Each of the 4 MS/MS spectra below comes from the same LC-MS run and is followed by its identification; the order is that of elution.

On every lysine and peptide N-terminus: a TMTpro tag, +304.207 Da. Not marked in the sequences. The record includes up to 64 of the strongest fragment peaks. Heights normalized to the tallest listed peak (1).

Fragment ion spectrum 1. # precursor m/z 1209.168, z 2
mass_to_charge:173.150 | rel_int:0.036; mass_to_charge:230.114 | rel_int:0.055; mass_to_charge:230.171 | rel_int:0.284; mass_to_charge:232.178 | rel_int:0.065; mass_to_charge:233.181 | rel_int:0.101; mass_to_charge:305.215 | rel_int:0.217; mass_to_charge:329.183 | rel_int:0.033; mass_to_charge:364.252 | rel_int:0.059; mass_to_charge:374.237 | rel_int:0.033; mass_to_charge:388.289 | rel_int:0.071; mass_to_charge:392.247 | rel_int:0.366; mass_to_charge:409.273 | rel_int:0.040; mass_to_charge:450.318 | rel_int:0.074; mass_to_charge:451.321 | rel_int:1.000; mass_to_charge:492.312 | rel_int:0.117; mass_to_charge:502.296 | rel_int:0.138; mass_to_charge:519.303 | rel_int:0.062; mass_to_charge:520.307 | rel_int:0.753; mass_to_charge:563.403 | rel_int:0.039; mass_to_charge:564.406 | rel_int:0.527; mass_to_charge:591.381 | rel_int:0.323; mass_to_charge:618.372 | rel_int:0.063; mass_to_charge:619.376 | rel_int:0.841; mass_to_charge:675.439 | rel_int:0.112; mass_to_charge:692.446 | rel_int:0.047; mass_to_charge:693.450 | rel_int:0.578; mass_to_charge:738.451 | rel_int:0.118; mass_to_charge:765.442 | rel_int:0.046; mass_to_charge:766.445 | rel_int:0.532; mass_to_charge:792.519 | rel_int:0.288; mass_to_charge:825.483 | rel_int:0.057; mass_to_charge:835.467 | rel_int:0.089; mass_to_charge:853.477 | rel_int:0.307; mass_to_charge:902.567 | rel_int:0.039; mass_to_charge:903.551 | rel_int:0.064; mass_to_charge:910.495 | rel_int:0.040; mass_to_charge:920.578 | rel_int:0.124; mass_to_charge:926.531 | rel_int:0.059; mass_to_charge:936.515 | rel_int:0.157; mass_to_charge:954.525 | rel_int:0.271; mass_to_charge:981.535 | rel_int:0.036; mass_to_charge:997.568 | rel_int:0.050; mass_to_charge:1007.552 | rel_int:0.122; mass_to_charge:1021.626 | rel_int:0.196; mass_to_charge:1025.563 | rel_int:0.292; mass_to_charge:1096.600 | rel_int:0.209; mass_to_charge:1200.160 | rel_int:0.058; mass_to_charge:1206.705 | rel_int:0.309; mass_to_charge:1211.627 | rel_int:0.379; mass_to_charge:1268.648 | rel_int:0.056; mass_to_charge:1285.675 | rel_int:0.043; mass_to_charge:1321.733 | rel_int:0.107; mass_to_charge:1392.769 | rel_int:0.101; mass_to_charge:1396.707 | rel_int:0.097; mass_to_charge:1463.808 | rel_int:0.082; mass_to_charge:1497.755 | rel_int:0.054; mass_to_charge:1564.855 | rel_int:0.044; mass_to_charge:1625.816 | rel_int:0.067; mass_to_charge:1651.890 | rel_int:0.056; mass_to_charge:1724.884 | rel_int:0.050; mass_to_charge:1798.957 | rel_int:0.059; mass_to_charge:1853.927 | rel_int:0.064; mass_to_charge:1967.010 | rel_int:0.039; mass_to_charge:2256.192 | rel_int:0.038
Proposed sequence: SQVFSTAADGQTQVEIK
Chance of being right: 99%
Competing matches: nothing close
Modified residues: only the fixed ones
Fragment annotation: 230.11 is QT internal; 305.22 is cleaved tag; 329.18 is TQV internal; 364.25 is a1; 392.25 is b1; 451.32 is y1; 492.31 is a2; 502.30 is b2-H2O; 520.31 is b2; 564.41 is y2; 591.38 is a3; 619.38 is b3; 675.44 is y3-H2O; 693.45 is y3; 738.45 is a4; 766.45 is b4; 792.52 is y4; 825.48 is a5; 835.47 is b5-H2O; 853.48 is b5; 902.57 is y5-H2O; 903.55 is y5-NH3; 920.58 is y5; 926.53 is a6; 936.52 is b6-H2O; 954.53 is b6; 997.57 is a7; 1007.55 is b7-H2O; 1021.63 is y6; 1025.56 is b7; 1096.60 is b8; 1200.16 is parent-H2O++; 1206.71 is y8; 1211.63 is b9; 1268.65 is b10; 1321.73 is y9; 1392.77 is y10; 1396.71 is b11; 1463.81 is y11; 1497.76 is b12; 1564.86 is y12; 1625.82 is b13; 1651.89 is y13; 1724.88 is b14; 1798.96 is y14; 1853.93 is b15; 1967.01 is b16

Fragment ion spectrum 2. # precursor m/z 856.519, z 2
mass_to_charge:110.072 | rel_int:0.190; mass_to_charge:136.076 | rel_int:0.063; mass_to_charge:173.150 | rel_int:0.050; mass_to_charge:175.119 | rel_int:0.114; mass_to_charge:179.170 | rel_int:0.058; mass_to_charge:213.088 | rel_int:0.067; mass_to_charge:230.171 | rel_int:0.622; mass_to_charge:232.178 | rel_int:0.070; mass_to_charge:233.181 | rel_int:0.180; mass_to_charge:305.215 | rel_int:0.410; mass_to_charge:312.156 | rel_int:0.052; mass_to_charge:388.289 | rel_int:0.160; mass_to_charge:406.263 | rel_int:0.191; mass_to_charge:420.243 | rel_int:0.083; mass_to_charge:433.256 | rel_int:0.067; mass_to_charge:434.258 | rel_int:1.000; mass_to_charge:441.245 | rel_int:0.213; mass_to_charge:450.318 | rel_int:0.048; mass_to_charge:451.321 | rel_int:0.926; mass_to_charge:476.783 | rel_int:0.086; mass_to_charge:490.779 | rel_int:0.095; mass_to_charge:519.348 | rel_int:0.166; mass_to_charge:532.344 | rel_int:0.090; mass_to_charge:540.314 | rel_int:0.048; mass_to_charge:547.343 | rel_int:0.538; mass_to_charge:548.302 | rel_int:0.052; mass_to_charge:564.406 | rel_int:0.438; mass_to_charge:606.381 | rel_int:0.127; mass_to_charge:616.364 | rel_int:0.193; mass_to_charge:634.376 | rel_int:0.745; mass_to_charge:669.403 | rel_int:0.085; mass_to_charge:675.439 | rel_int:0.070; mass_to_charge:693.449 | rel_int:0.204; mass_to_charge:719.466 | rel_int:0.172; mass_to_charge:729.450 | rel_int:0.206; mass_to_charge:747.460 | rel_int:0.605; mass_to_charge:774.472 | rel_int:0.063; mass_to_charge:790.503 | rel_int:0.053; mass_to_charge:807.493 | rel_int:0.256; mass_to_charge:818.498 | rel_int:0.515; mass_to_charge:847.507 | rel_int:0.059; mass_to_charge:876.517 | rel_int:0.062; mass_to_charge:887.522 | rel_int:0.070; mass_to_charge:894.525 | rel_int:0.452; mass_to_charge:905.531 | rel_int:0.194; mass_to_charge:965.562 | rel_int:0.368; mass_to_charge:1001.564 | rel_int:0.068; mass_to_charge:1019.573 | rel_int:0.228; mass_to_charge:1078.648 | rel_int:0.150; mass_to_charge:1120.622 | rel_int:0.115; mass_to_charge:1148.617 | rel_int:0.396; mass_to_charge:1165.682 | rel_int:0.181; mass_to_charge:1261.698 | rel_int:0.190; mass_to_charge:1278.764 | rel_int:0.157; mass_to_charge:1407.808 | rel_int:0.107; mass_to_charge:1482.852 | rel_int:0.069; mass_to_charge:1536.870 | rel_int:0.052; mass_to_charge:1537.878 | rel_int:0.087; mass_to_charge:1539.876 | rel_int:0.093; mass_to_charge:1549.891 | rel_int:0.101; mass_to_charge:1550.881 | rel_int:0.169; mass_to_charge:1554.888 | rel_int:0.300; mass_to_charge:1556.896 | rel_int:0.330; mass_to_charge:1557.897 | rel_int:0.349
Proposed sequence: ELSLASNELK
Chance of being right: 90%
Competing matches: nothing close
Modified residues: only the fixed ones
Fragment annotation: 305.22 is cleaved tag; 406.26 is a1; 434.26 is b1; 451.32 is y1; 519.35 is a2; 547.34 is b2; 564.41 is y2; 606.38 is a3; 616.36 is b3-H2O; 634.38 is b3; 675.44 is y3-H2O; 693.45 is y3; 719.47 is a4; 729.45 is b4-H2O; 747.46 is b4; 790.50 is a5; 807.49 is y4; 818.50 is b5; 847.51 is parent-H2O++; 876.52 is y5-H2O; 887.52 is b6-H2O; 894.53 is y5; 905.53 is b6; 965.56 is y6; 1001.56 is b7-H2O; 1019.57 is b7; 1078.65 is y7; 1120.62 is a8; 1148.62 is b8; 1165.68 is y8; 1261.70 is b9; 1278.76 is y9

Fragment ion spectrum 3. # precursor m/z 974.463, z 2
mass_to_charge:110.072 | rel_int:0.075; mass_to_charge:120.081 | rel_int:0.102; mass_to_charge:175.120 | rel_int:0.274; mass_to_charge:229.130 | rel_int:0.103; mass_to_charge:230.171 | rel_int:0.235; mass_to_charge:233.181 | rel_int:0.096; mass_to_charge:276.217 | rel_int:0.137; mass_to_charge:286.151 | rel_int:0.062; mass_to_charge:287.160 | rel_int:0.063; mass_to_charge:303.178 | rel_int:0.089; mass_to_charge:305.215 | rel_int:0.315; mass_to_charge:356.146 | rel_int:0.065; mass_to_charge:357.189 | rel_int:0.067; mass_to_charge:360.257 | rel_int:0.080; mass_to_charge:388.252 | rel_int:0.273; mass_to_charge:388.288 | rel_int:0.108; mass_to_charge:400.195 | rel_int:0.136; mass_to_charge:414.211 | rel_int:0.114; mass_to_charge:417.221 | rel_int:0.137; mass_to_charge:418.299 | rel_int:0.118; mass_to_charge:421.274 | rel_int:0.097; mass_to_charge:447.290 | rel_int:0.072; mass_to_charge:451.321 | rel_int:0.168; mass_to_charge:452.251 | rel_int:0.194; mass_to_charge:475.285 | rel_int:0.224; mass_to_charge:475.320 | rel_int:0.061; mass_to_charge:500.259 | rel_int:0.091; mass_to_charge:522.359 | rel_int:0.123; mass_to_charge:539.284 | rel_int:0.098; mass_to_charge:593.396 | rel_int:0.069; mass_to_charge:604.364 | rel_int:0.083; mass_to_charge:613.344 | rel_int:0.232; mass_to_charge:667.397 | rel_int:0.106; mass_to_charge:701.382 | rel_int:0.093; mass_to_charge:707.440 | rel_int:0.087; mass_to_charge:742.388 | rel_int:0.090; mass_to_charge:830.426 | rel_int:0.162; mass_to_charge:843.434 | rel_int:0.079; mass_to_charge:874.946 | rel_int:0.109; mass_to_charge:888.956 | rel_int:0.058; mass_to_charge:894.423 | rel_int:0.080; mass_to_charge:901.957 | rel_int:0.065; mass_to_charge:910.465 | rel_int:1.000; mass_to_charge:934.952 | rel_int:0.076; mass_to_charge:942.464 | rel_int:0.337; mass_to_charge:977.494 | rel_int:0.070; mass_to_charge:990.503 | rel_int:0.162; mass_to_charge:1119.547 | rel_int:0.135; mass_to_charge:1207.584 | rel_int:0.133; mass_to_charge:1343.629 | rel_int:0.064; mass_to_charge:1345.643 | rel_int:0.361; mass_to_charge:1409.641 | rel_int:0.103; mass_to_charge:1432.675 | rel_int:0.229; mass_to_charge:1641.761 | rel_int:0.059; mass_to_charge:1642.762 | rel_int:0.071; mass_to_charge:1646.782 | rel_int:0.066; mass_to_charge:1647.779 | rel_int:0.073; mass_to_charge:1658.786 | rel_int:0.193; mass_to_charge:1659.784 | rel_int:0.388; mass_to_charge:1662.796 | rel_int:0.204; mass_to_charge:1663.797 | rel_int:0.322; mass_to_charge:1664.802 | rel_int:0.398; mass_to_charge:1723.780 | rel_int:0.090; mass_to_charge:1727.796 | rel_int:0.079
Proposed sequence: M[+15.9949]SPEEFTEIM[+15.9949]NQR
Chance of being right: 90%
Competing matches: nothing close
Modified residues: oxidation on M1 and oxidation on M10
Fragment annotation: 120.08 is immonium F; 175.12 is y1; 286.15 is y2-NH3; 303.18 is y2; 305.22 is cleaved tag; 400.20 is y3-NH3; 417.22 is y3; 452.25 is b1; 475.29 is b2-CH4SO; 500.26 is y4-CH4SO; 539.28 is b2; 613.34 is y5-CH4SO; 701.38 is b4-CH4SO; 742.39 is y6-CH4SO; 830.43 is b5-CH4SO; 843.43 is y7-CH4SO; 894.42 is b5; 942.46 is parent-CH4SO++; 977.49 is b6-CH4SO; 990.50 is y8-CH4SO; 1119.55 is y9-CH4SO; 1207.58 is b8-CH4SO; 1345.64 is y11-CH4SO; 1409.64 is y11; 1432.68 is y12-CH4SO

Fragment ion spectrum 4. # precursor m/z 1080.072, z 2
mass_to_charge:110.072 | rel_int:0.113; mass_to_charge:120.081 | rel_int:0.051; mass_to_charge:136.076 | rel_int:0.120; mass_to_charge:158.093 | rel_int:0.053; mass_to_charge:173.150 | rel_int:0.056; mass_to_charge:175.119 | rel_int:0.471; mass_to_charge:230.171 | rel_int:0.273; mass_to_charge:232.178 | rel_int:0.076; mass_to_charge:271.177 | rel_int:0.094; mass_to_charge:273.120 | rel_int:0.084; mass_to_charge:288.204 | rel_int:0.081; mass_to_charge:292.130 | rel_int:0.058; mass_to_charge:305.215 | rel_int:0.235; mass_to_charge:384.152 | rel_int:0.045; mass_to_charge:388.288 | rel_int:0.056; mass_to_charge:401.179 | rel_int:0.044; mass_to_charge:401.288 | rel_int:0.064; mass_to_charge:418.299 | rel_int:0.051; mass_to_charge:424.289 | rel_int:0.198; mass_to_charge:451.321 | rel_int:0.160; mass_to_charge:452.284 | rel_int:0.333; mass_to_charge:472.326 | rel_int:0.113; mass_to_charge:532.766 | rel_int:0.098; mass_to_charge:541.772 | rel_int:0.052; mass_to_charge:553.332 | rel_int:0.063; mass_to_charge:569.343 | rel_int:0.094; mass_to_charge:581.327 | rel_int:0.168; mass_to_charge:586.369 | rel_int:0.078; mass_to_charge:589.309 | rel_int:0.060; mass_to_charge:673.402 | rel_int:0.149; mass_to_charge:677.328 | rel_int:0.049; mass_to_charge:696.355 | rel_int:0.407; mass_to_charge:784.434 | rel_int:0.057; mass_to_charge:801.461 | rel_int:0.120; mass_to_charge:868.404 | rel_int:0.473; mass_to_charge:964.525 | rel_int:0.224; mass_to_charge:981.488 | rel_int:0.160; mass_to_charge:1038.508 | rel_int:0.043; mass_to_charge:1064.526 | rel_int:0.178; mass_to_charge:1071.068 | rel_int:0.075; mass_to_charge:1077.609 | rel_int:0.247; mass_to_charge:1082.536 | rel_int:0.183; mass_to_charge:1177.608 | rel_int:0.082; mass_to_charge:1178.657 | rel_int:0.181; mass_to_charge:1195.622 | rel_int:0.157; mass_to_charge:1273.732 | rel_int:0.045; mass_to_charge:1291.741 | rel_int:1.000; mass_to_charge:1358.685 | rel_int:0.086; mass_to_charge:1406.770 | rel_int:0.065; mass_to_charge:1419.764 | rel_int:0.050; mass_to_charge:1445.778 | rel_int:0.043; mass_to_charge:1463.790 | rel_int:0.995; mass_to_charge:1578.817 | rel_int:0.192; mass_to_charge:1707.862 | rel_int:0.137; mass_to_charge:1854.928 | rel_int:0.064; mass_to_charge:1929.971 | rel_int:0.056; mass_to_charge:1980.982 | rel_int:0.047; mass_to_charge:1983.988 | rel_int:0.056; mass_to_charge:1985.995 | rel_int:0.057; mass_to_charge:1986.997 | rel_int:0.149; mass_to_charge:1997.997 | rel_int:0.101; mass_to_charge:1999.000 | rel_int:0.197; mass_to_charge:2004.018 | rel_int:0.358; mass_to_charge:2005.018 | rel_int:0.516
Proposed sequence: FEDGDLTLYQSNAILR
Chance of being right: 99%
Competing matches: nothing close
Modified residues: only the fixed ones
Fragment annotation: 120.08 is immonium F; 136.08 is immonium Y; 158.09 is y1-NH3; 175.12 is y1; 271.18 is y2-NH3; 273.12 is SNA internal; 288.20 is y2; 292.13 is YQ internal; 305.22 is cleaved tag; 401.18 is QSNA internal; 401.29 is y3; 424.29 is a1; 452.28 is b1; 472.33 is y4; 553.33 is a2; 569.34 is y5-NH3; 581.33 is b2; 586.37 is y5; 673.40 is y6; 696.36 is b3; 784.43 is y7-NH3; 801.46 is y7; 868.40 is b5; 964.53 is y8; 981.49 is b6; 1064.53 is b7-H2O; 1071.07 is parent-H2O++; 1077.61 is y9; 1082.54 is b7; 1177.61 is b8-H2O; 1178.66 is y10; 1195.62 is b8; 1273.73 is y11-H2O; 1291.74 is y11; 1358.69 is b9; 1406.77 is y12; 1445.78 is y13-H2O; 1463.79 is y13; 1578.82 is y14; 1707.86 is y15; 1854.93 is b14-NH3

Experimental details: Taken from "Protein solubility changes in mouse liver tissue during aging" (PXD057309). Source organism: Mus musculus. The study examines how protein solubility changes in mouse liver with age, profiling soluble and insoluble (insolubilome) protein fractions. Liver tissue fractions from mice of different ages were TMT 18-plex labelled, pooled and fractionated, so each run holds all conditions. Liver fractions run on short gels, in-gel trypsin digestion, TMT 18-plex labelling, pooled, basic pH reverse-phase offline fractionation, nano C18 acidic LC-MS/MS (90 min) in data-dependent HCD mode. Proteins were subjected to digestion with trypsin. Run on Orbitrap Exploris 480, fragmented with HCD.